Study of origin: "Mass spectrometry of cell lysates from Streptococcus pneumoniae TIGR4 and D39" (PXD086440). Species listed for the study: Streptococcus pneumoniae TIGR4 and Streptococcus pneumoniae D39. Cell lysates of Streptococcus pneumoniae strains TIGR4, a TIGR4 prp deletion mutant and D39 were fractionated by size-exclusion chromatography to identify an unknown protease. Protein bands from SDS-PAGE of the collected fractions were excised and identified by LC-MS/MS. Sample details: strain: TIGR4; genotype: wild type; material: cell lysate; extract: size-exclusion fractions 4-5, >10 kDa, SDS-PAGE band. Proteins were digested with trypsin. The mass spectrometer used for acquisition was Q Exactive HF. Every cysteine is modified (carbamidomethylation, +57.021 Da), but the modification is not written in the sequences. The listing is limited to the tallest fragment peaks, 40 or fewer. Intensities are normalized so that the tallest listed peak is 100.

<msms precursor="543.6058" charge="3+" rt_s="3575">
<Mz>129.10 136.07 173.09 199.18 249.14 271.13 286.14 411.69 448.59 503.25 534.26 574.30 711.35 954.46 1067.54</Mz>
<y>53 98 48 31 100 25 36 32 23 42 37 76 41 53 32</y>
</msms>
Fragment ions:
mz,ion
136.07,immonium Y
286.14,b3
411.69,y7-NH3(2+)
503.25,y4
534.26,y9(2+)
574.30,y5
711.35,y6
954.46,y8
1067.54,y9
Best match: DGLYIIDQHAAQER
Est. probability: 90%
Modifications: none
Elemental formula: C70H109N21O24
Monoisotopic mass: 1627.7954 Da
Mass error: +0.1 ppm
Bond coverage: 6 of 13
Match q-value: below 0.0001
Protein match: DNA mismatch repair protein MutL (mutL, Q04MR4)
Position in protein: 466-479
Order not shown by the fragments: D1-L3, Y4-I5, D7-Q8, A11-R14